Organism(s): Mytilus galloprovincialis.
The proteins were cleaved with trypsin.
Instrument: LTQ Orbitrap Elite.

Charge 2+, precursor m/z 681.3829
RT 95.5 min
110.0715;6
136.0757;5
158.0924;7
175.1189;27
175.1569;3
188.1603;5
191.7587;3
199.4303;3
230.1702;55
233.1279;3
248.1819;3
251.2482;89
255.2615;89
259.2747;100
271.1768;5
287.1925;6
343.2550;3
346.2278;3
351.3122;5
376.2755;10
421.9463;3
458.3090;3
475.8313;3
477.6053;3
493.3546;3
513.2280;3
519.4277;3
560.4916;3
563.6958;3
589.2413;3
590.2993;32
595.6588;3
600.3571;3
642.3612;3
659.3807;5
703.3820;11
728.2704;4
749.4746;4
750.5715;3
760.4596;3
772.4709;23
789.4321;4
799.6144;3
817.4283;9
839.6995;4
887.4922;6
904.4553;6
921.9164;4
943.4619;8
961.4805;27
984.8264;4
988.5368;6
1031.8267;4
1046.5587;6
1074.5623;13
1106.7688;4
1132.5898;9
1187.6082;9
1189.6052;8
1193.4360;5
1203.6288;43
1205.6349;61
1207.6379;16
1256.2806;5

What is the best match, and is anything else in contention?
(+229.16)-GSTDINSGLLR, probability 99%

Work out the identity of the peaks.
mz,ion
175.1189,y1
458.3090,y4
659.3807,y6
772.4709,y7
887.4922,y8
988.5368,y9
287.1925,b1
590.2993,b4
703.3820,b5
817.4283,b6
904.4553,b7
961.4805,b8
1074.5623,b9
158.0924,y1-NH3
271.1768,y2-NH3
642.3612,y6-NH3
943.4619,b8-H2O
346.2278,a2
789.4321,a6
230.1702,intact tag

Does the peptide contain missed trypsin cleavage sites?
No missed cleavages.